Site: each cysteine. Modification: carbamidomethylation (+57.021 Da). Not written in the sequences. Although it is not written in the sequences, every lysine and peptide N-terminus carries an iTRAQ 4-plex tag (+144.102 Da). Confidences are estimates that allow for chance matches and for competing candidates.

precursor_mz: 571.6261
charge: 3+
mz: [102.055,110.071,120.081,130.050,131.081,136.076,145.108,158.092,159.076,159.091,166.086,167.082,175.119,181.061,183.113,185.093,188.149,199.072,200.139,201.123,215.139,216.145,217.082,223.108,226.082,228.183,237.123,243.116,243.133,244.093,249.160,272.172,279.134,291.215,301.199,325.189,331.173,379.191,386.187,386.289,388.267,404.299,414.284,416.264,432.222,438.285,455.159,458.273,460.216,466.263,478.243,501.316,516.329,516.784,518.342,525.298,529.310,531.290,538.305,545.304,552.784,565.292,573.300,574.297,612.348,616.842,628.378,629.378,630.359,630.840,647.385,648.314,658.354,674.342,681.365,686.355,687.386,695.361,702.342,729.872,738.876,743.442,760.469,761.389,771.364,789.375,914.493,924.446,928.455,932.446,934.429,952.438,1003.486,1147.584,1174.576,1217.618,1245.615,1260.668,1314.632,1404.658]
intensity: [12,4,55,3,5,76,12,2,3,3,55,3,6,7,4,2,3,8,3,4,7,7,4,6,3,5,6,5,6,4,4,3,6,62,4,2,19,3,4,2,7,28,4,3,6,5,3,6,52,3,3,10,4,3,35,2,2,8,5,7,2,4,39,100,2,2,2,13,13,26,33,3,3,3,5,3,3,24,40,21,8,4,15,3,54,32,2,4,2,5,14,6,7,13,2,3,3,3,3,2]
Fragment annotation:
166.09 → y1 +F
237.12 → y2 +A
216.15 → b1 +A
416.26 → b3 +SL
531.29 → b4 +D
687.39 → b5 +R
466.26 → b7^2+ +PF
516.78 → b8^2+ +T
1147.58 → b9 +D
574.30 → b9^2+
1260.67 → b10 +L
630.84 → b10^2+
695.36 → b11^2+ +E
738.88 → b12^2+ +S
914.49 → b7-NH3
565.29 → b9-H2O^2+
686.36 → b11-H2O^2+
729.87 → b12-H2O^2+
188.15 → a1
388.27 → a3
102.06 → Imm-E
120.08 → Imm-F
145.11 → whole tag
Putative peptide: ASLDRPFTDLESAF (0.99)
Theoretical neutral mass: 1711.8539 Da
Mass error: +1.5 ppm
Matched intensity: 33%
Bonds covered: 11 of 13
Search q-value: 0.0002
Source protein: Dolichyl-diphosphooligosaccharide--protein glycosyltransferase subunit 2 (Rpn2, Q9DBG6)
Taxon: Mus musculus
Termini: one end was not made by the enzyme
Residues the ladder does not order: S2-L3, P6-F7

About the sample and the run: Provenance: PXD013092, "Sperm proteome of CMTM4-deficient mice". The biological material was derived from Mus musculus. Recorded for this sample: material: sperm; itraq mix: Cmtm4 knockout and wild type. The digesting enzyme was trypsin. The instrument used was Q Exactive.